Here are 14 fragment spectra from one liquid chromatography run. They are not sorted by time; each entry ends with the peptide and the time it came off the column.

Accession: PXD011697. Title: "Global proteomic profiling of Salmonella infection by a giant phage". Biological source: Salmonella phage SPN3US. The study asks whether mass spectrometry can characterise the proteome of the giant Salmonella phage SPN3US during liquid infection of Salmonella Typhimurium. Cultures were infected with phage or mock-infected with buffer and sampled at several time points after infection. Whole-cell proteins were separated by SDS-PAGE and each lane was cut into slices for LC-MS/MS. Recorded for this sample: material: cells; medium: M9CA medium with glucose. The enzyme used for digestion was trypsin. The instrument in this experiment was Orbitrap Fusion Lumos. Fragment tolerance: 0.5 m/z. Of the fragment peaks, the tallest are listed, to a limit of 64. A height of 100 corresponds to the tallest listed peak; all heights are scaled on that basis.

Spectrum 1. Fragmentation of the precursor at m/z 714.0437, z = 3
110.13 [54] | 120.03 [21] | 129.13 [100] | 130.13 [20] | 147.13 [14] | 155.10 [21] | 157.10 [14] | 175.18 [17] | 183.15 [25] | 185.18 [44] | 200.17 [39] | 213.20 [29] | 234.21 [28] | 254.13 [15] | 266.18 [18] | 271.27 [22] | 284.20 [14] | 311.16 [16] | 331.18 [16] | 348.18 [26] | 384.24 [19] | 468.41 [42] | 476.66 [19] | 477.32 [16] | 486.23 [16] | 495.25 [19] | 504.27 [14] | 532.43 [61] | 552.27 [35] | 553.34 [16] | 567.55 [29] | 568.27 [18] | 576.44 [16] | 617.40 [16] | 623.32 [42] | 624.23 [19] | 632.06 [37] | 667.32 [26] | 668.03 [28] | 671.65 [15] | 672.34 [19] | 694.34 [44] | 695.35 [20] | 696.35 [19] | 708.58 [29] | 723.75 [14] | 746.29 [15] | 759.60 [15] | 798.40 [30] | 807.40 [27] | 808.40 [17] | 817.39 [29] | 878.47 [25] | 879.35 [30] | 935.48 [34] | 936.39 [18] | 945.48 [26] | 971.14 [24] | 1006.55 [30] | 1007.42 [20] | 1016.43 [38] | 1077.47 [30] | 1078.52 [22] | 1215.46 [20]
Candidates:
1) KAAIDDAIHQAQALAAGFNSK: 99%
Fragment matches: y(1) +K = 147.13, y(2) +S = 234.21, y(3) +N = 348.18, y(4) +F = 495.25, y(5) +G = 552.27, y(6) +A = 623.32, y(7) +A = 694.34, y(8) +L = 807.40, y(9) +A = 878.47, y(11) +AQ = 1077.47, y(13)^2+ +HQ = 672.34, y(14)^3+ +I = 486.23, y(19)^2+ = 971.14, b(2) +KA = 200.17, b(3) +A = 271.27, b(4) +I = 384.24, b(8) = 798.40, b(9)^2+ +H = 468.41, b(10)^2+ +Q = 532.43, b(11)^2+ +A = 568.27, b(12)^2+ +Q = 632.06, b(14)^2+ +AL = 723.75, b(15)^2+ +A = 759.60, y(1)-H2O = 129.13, y(3)-NH3 = 331.18, b(2)-NH3 = 183.15, b(3)-NH3 = 254.13, b(13)^2+ or b(7)-H2O = 667.32, b(9) or y(18)^2+ = 935.48, y(10) or y(20)^2+ = 1006.55, imm H = 110.13, imm F = 120.03, y(5) M+1 = 553.34, y(6) M+1 = 624.23, y(7) M+1 = 695.35, y(8) M+1 = 808.40, y(11) M+1 = 1078.52
RT: 81.8 min

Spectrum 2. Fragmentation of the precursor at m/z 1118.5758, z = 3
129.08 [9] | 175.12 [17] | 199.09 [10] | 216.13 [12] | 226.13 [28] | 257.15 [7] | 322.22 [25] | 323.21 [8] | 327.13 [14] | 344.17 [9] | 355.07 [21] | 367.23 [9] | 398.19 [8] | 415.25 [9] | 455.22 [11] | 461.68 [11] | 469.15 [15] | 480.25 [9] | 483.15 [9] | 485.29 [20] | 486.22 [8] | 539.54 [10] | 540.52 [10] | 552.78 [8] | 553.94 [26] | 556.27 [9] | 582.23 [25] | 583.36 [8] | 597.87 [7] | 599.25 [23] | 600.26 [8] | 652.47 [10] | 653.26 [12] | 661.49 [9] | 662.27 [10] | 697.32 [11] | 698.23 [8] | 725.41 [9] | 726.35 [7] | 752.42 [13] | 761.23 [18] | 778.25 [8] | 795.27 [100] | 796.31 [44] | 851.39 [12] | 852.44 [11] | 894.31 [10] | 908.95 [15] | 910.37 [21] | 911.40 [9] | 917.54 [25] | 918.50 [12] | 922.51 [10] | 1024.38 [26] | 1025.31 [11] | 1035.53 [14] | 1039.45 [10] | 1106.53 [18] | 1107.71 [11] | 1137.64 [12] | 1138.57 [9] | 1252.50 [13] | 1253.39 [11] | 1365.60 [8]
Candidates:
1) TPAGTKPVVALASQQAPQENLDLNDPVNYFR: 99%
Fragment matches: y(1) +R = 175.12, y(2) +F = 322.22, y(3) +Y = 485.29, y(4) +N = 599.25, y(6) +PV = 795.27, y(6)^2+ = 398.19, y(7) +D = 910.37, y(8) +N = 1024.38, y(9) +L = 1137.64, y(10) +D = 1252.50, y(11) +L = 1365.60, y(15)^2+ = 917.54, b(2) +TP = 199.09, b(4) +AG = 327.13, b(6) +TK = 556.27, b(7) +P = 653.26, b(8) +V = 752.42, b(9) +V = 851.39, b(10) +A = 922.51, b(10)^2+ = 461.68, b(11) +L = 1035.53, b(12) +A = 1106.53, b(12)^2+ = 553.94, b(14)^2+ +SQ = 661.49, b(15)^2+ +Q = 725.41, b(16)^2+ +A = 761.23, y(4)-NH3 = 582.23, y(6)-NH3 = 778.25, y(3) M+1 = 486.22, y(4)-NH3 M+1 = 583.36, y(4) M+1 = 600.26, y(6) M+1 = 796.31, y(7) M+1 = 911.40, y(8) M+1 = 1025.31, b(12) M+1 = 1107.71, y(9) M+1 = 1138.57, y(10) M+1 = 1253.39
RT: 81.2 min

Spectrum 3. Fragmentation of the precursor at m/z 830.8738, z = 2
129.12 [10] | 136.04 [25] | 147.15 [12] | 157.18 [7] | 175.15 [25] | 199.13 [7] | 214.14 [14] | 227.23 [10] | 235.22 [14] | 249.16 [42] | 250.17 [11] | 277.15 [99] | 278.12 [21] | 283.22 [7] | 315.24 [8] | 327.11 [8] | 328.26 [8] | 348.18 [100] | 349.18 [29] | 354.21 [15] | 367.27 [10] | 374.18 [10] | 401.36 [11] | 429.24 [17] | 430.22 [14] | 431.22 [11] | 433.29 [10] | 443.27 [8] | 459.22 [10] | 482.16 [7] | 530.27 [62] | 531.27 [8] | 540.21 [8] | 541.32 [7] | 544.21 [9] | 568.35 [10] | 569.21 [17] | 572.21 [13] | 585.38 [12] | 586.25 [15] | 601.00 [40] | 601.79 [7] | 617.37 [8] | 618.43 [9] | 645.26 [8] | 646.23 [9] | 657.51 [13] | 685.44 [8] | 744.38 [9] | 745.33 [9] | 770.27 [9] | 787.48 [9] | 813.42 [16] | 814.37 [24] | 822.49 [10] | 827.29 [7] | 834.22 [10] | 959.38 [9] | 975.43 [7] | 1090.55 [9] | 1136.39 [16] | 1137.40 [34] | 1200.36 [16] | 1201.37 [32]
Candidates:
1) IYALPEM(ox)SEEDGYK: 99%
Fragment matches: y(1) +K = 147.15, y(3) +GY = 367.27, y(4) +D = 482.16, y(7) +SEE = 827.29, y(10) +PEM(ox) = 1200.36, y(10)^2+ = 601.00, y(11)^2+ +L = 657.51, b(2) +IY = 277.15, b(3) +A = 348.18, b(7) = 834.22, y(1)-H2O = 129.12, b(4)-H2O = 443.27, b(5)-H2O = 540.21, a(2) = 249.16, a(4) = 433.29, a(5) = 530.27, imm Y = 136.04
RT: 53.7 min

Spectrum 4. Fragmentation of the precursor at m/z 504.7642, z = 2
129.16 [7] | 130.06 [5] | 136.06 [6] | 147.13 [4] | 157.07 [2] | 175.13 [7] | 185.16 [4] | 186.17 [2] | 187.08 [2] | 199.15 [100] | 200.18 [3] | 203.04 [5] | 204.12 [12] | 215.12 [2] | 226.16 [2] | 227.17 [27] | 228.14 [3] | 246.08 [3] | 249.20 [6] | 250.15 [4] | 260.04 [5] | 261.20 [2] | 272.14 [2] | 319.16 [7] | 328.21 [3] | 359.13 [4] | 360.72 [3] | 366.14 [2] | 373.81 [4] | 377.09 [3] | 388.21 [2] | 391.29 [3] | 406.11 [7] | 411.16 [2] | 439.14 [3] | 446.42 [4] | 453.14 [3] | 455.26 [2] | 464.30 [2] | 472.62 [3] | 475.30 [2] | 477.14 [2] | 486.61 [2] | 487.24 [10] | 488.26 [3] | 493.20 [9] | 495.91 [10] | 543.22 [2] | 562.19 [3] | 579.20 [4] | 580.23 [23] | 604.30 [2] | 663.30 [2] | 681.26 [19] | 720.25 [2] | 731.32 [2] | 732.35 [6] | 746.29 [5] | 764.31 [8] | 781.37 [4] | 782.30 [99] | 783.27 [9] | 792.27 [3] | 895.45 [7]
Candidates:
1) LITTSSSDGK: 99%
Fragment matches: y(1) +K = 147.13, y(2) +G = 204.12, y(3) +D = 319.16, y(4) +S = 406.11, y(5) +S = 493.20, y(6) +S = 580.23, y(7) +T = 681.26, y(8) +T = 782.30, y(9) +I = 895.45, b(2) +LI = 227.17, b(3) +T = 328.21, y(1)-H2O = 129.16, y(4)-H2O = 388.21, y(5)-H2O = 475.30, y(6)-H2O = 562.19, y(7)-H2O = 663.30, y(8)-H2O = 764.31, b(4)-H2O = 411.16, a(2) = 199.15, prec-H2O^2+ = 495.91, y(8) M+1 = 783.27
RT: 30.4 min

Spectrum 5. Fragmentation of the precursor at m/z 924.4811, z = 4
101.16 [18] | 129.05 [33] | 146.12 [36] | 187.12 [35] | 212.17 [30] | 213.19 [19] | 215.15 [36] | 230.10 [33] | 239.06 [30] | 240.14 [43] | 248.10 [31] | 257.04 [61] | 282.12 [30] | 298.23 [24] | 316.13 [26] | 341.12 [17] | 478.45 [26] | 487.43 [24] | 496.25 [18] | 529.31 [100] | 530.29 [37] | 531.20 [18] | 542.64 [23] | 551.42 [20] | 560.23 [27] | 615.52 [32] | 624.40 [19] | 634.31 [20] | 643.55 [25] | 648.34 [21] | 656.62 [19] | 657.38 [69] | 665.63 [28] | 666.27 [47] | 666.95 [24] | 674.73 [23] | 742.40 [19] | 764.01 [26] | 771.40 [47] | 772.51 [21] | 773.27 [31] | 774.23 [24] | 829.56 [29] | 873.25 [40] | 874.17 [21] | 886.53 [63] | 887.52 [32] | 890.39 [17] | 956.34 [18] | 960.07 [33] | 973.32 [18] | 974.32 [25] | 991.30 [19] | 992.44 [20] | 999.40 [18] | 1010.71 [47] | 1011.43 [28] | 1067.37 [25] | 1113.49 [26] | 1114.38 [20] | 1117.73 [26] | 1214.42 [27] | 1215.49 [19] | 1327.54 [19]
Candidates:
1) QQPGHENVTQQTLTLTFNSSGVLTNIDNKPALTK: 99%
Fragment matches: y(2) +TK = 248.10, y(5) +PAL = 529.31, y(6) +K = 657.38, y(7) +N = 771.40, y(9) +ID = 999.40, y(10) +N = 1113.49, y(14)^2+ = 742.40, y(18)^2+ = 960.07, y(19)^2+ +T = 1010.71, y(20)^2+ +L = 1067.37, y(21)^2+ +T = 1117.73, b(2) +QQ = 257.04, b(8) = 890.39, b(9) +T = 991.30, b(9)^2+ = 496.25, b(10)^2+ +Q = 560.23, b(11)^2+ +Q = 624.40, b(12)^2+ +T = 674.73, y(1)-H2O = 129.05, y(2)-H2O = 230.10, b(2)-H2O = 239.06, b(7)-H2O = 773.27, b(9)-H2O = 973.32, b(9)-NH3 = 974.32, y(16)^2+ or b(15)-H2O^2+ = 829.56, y(8) or y(17)^2+ = 886.53, y(5) M+1 = 530.29, y(7) M+1 = 772.51, y(10) M+1 = 1114.38
RT: 81.5 min

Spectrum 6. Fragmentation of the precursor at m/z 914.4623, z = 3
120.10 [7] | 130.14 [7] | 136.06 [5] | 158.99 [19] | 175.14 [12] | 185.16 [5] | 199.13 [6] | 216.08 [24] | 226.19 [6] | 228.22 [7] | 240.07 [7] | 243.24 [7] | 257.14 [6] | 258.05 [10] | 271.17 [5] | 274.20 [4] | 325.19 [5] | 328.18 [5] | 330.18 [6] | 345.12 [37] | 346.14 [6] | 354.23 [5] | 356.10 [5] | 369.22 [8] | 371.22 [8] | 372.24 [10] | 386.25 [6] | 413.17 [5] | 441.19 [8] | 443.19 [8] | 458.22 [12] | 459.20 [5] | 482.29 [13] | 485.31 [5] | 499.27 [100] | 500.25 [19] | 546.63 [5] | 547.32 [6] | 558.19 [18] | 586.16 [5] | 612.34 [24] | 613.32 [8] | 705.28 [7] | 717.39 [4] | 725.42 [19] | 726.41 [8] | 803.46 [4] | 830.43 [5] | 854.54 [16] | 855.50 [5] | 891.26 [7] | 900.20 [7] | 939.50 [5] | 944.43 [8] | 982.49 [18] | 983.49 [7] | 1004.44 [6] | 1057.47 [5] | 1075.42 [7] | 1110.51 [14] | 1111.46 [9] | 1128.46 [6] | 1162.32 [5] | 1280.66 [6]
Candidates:
1) SQELPC(cam)NADFWLAVQQELLPQVR: 99%
Fragment matches: y(1) +R = 175.14, y(2) +V = 274.20, y(4) +PQ = 499.27, y(5) +L = 612.34, y(6) +L = 725.42, y(7) +E = 854.54, y(8) +Q = 982.49, y(9) +Q = 1110.51, y(11) +AV = 1280.66, b(2) +SQ = 216.08, b(3) +E = 345.12, b(4) +L = 458.22, b(16)^2+ = 944.43, y(2)-NH3 = 257.14, y(4)-NH3 = 482.29, b(2)-NH3 = 199.13, b(3)-NH3 = 328.18, b(4)-NH3 = 441.19, imm F = 120.10, imm W = 158.99, b(4) M+1 = 459.20, y(4) M+1 = 500.25, y(5) M+1 = 613.32, y(6) M+1 = 726.41, y(7) M+1 = 855.50, y(8) M+1 = 983.49, y(9) M+1 = 1111.46
RT: 111.8 min

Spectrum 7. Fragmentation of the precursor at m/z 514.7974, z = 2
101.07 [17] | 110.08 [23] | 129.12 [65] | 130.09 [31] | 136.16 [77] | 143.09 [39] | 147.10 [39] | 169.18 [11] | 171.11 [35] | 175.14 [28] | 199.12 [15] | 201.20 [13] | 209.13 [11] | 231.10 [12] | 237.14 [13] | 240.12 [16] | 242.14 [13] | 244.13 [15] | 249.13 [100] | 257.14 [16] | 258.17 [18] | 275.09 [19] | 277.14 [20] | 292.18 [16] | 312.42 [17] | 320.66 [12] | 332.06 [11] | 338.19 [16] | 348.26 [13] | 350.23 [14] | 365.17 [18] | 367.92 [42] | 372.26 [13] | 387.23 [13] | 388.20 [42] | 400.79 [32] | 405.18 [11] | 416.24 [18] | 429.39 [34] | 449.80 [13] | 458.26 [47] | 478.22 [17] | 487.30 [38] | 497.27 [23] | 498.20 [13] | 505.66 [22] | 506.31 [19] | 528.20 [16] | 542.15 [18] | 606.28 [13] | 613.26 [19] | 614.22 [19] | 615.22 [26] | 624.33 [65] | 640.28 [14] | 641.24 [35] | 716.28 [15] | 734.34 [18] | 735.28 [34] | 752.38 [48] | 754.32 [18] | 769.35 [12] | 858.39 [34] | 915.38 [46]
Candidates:
1) IYQHVLQK: 99%
Fragment matches: y(1) +K = 147.10, y(2) +Q = 275.09, y(3) +L = 388.20, y(4) +V = 487.30, y(4)^2+ = 244.13, y(5) +H = 624.33, y(6) +Q = 752.38, y(7) +Y = 915.38, y(7)^2+ = 458.26, b(2) +IY = 277.14, b(3) +Q = 405.18, b(4) +H = 542.15, b(5) +V = 641.24, b(6) +L = 754.32, y(1)-H2O = 129.12, y(2)-H2O = 257.14, b(3)-H2O = 387.23, a(2) = 249.13, a(5) = 613.26, prec-H2O^2+ = 505.66, imm H = 110.08, imm Y = 136.16
RT: 35.6 min

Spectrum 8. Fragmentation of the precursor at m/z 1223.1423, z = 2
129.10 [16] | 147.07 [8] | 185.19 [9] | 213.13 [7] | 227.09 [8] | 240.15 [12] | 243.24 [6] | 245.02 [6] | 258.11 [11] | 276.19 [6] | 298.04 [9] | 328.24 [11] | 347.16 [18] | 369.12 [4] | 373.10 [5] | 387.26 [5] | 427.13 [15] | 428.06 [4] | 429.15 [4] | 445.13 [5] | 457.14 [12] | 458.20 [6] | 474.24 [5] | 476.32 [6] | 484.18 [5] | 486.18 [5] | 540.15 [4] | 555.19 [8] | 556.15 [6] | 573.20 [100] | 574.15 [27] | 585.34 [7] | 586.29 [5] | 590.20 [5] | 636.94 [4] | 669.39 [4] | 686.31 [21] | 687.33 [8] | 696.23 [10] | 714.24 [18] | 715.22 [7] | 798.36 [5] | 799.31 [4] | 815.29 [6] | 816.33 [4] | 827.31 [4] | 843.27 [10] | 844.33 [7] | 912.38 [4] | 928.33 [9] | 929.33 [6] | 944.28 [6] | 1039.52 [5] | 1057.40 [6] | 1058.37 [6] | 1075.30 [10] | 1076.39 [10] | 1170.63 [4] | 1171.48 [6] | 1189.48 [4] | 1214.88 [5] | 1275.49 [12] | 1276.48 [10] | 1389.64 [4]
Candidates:
1) VLDEKEETLLSLFNQLPEAEK: 99%
Fragment matches: y(1) +K = 147.07, y(2) +E = 276.19, y(3) +A = 347.16, y(4) +E = 476.32, y(5) +P = 573.20, y(6) +L = 686.31, y(8) +NQ = 928.33, y(9) +F = 1075.30, y(11) +SL = 1275.49, b(2) +VL = 213.13, b(3) +D = 328.24, b(4) +E = 457.14, b(5) +K = 585.34, b(6) +E = 714.24, b(7) +E = 843.27, b(8) +T = 944.28, y(1)-H2O = 129.10, y(2)-H2O = 258.11, y(5)-H2O = 555.19, y(6)-NH3 = 669.39, y(9)-NH3 = 1058.37, y(10)-NH3 = 1171.48, b(6)-H2O = 696.23, b(9)-H2O = 1039.52, a(2) = 185.19, a(4) = 429.15, a(7) = 815.29, y(5) M+1 = 574.15, y(6) M+1 = 687.33, b(6) M+1 = 715.22, y(8) M+1 = 929.33, y(11) M+1 = 1276.48
RT: 95.7 min

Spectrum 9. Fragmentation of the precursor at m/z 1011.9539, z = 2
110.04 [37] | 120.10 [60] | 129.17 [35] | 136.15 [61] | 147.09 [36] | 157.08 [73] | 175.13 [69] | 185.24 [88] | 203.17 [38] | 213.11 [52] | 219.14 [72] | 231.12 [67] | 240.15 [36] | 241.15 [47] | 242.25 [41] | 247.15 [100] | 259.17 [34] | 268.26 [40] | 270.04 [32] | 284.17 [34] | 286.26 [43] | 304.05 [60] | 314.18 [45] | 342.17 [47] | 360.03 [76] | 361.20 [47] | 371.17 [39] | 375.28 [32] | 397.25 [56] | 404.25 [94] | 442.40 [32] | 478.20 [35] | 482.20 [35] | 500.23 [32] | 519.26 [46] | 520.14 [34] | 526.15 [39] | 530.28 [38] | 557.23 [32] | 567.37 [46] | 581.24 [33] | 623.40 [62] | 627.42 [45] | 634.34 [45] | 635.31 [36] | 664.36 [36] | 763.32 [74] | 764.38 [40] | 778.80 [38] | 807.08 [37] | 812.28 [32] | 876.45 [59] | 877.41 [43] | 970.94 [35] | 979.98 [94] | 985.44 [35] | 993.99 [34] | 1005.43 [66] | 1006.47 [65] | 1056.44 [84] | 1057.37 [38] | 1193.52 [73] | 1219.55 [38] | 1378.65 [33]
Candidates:
1) M(ox)VGYSFEHGFNDTFTVR: 99%
Fragment matches: y(1) +R = 175.13, y(3) +TV = 375.28, y(5) +TF = 623.40, y(8)^2+ +FND = 500.23, y(9) +G = 1056.44, y(10) +H = 1193.52, y(13)^2+ +SFE = 778.80, b(2) +M(ox)V = 247.15, b(3) +G = 304.05, y(1)-H2O = 157.08, b(7)-H2O = 812.28, a(2) = 219.14, imm H = 110.04, imm F = 120.10, imm Y = 136.15, y(9) M+1 = 1057.37
RT: 74.6 min

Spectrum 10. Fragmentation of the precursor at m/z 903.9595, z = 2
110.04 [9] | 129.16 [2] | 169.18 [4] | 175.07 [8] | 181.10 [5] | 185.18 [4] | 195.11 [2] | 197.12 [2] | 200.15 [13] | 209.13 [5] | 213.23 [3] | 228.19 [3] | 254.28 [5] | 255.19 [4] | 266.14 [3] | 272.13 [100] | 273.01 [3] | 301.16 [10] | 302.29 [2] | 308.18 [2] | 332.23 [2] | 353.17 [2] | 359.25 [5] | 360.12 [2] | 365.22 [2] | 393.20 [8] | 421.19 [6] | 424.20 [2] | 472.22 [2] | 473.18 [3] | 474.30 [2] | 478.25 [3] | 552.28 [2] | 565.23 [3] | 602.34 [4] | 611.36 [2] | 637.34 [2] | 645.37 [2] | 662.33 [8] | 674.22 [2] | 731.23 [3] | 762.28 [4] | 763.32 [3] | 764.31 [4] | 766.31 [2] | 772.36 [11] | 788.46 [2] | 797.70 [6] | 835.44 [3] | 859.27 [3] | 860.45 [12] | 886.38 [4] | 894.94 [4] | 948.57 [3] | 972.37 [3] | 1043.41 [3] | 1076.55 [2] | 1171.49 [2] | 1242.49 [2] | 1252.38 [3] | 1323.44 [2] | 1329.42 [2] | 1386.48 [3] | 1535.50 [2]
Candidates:
1) IVAHGSAQALQENTDPR: 99%
Fragment matches: y(1) +R = 175.07, y(2) +P = 272.13, y(5) +NTD = 602.34, y(6) +E = 731.23, y(7) +Q = 859.27, y(8) +L = 972.37, y(9) +A = 1043.41, y(10) +Q = 1171.49, y(13) +GSA = 1386.48, y(14)^2+ +H = 762.28, b(2) +IV = 213.23, b(4) +AH = 421.19, b(5) +G = 478.25, b(6) +S = 565.23, b(8) +AQ = 764.31, b(9) +A = 835.44, b(10) +L = 948.57, b(11) +Q = 1076.55, b(2)-H2O = 195.11, b(3)-H2O = 266.14, a(2) = 185.18, a(4) = 393.20, prec-H2O^2+ = 894.94, imm H = 110.04
RT: 38.7 min

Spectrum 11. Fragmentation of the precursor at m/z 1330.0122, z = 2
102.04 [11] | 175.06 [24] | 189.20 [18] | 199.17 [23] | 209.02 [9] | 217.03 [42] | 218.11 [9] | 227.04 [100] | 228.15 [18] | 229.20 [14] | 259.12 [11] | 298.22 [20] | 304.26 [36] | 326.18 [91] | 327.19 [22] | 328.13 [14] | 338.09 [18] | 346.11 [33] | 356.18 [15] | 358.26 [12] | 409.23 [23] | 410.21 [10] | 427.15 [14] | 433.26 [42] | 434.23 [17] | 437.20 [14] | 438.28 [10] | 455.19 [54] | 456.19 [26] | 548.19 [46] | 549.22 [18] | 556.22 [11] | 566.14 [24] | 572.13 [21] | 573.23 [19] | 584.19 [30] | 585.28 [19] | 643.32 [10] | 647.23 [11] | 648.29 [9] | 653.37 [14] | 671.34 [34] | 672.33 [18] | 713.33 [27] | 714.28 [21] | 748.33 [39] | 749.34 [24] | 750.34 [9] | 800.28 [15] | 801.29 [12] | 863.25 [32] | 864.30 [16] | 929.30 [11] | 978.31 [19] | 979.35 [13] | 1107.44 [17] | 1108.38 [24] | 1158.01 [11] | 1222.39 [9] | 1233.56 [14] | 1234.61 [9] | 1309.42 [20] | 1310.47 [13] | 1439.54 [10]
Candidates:
1) SEEPEVEEEYESDEDDTVDEER: 99%
Fragment matches: y(1) +R = 175.06, y(2) +E = 304.26, y(3) +E = 433.26, y(4) +D = 548.19, y(5) +V = 647.23, y(6) +T = 748.33, y(7) +D = 863.25, y(8) +D = 978.31, y(9) +E = 1107.44, y(10) +D = 1222.39, y(11) +S = 1309.42, b(2) +SE = 217.03, b(3) +E = 346.11, b(5) +PE = 572.13, b(6) +V = 671.34, b(7) +E = 800.28, b(8) +E = 929.30, a(6) = 643.32, y(3) M+1 = 434.23, y(4) M+1 = 549.22, b(6) M+1 = 672.33, y(6) M+1 = 749.34, y(7) M+1 = 864.30, y(8) M+1 = 979.35, y(11) M+1 = 1310.47
RT: 55.5 min

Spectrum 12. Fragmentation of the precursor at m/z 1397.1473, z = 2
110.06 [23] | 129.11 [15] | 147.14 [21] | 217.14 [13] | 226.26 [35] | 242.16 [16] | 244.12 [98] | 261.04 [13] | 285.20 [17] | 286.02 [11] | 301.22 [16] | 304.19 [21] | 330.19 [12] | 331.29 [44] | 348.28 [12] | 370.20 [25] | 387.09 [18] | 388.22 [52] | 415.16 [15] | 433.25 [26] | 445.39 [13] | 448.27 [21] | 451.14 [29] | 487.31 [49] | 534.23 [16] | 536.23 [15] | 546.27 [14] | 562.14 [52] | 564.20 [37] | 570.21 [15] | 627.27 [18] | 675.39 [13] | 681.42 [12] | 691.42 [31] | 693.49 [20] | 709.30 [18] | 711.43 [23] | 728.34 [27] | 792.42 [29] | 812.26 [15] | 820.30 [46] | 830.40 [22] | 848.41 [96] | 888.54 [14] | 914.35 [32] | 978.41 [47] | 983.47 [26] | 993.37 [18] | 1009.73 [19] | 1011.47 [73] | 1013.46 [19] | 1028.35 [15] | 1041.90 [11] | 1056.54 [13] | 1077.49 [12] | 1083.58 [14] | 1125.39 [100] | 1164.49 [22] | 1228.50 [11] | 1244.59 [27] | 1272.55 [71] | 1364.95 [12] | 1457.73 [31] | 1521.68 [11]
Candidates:
1) TDSFLFHYNFPPYSVGETGM(ox)VGSPK: 99%
Fragment matches: y(1) +K = 147.14, y(2) +P = 244.12, y(3) +S = 331.29, y(4) +G = 388.22, y(5) +V = 487.31, y(7) +GM(ox) = 691.42, y(8) +T = 792.42, y(10) +GE = 978.41, y(11) +V = 1077.49, y(12) +S = 1164.49, y(15) +PPY = 1521.68, y(19)^2+ = 1041.90, b(2) +TD = 217.14, b(3) +S = 304.19, b(4) +F = 451.14, b(5) +L = 564.20, b(6) +F = 711.43, b(7) +H = 848.41, b(8) +Y = 1011.47, b(9) +N = 1125.39, b(10) +F = 1272.55, y(1)-H2O = 129.11, y(4)-H2O = 370.20, b(4)-H2O = 433.25, b(5)-H2O = 546.27, b(7)-H2O = 830.40, b(8)-H2O = 993.37, a(5) = 536.23, a(8) = 983.47, a(10) = 1244.59, imm H = 110.06
RT: 83.9 min

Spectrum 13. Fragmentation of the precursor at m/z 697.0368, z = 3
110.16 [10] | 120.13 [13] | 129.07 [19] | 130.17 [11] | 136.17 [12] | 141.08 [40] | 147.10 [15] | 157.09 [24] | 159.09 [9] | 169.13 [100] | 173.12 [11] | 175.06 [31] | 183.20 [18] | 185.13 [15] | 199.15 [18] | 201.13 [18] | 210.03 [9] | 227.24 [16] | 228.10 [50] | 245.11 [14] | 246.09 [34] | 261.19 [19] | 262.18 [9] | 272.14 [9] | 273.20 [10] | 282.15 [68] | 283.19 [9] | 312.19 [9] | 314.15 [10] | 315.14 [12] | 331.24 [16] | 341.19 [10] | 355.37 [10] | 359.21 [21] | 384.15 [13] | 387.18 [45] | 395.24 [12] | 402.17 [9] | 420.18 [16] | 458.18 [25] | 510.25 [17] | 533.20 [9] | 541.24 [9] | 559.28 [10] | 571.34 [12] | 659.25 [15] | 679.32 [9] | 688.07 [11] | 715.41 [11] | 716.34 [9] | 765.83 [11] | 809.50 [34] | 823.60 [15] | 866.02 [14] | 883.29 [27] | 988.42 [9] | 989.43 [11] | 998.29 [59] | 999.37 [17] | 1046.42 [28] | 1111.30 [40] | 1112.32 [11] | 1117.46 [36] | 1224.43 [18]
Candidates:
1) SSALLSGGVTVAGGHVYIGSEK: 99%
Fragment matches: y(1) +K = 147.10, y(4) +GSE = 420.18, y(5) +I = 533.20, y(9) = 989.43, y(10) +G = 1046.42, y(11) +A = 1117.46, y(13)^2+ +TV = 659.25, y(16)^2+ +GGV = 765.83, y(17)^2+ +S = 809.50, y(18)^2+ +L = 866.02, b(2) +SS = 175.06, b(3) +A = 246.09, b(4) +L = 359.21, y(1)-H2O = 129.07, y(4)-H2O = 402.17, y(6)-NH3 = 679.32, b(2)-H2O = 157.09, b(3)-H2O = 228.10, b(4)-H2O = 341.19, b(6)-H2O = 541.24, b(6) or y(11)^2+ = 559.28, imm H = 110.16, imm Y = 136.17
RT: 69.9 min

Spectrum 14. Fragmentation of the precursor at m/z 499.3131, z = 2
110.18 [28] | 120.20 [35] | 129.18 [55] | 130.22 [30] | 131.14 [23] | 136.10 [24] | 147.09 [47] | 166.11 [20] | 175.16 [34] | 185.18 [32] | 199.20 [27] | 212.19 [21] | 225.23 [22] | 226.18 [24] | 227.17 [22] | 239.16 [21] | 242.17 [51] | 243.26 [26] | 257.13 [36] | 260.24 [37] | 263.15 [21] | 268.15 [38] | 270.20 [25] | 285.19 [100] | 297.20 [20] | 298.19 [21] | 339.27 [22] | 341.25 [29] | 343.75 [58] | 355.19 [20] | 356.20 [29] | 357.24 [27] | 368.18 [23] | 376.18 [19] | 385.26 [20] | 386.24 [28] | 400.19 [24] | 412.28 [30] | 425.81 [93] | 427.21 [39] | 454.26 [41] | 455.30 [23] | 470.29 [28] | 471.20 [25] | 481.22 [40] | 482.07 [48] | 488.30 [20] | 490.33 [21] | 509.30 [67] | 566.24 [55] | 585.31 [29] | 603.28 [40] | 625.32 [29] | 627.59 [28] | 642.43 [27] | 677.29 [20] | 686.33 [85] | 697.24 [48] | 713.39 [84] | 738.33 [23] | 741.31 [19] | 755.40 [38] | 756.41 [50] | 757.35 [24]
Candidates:
1) FHAVVALLK: 99%
Fragment matches: y(1) +K = 147.09, y(2) +L = 260.24, y(6) = 642.43, y(7) +A = 713.39, y(8)^2+ +H = 425.81, b(2) +FH = 285.19, b(3) +A = 356.20, b(6) +VVA = 625.32, b(7) +L = 738.33, y(1)-H2O = 129.18, y(2)-H2O = 242.17, y(3)-H2O = 355.19, a(2) = 257.13, prec-H2O^2+ = 490.33, imm H = 110.18
RT: 58.4 min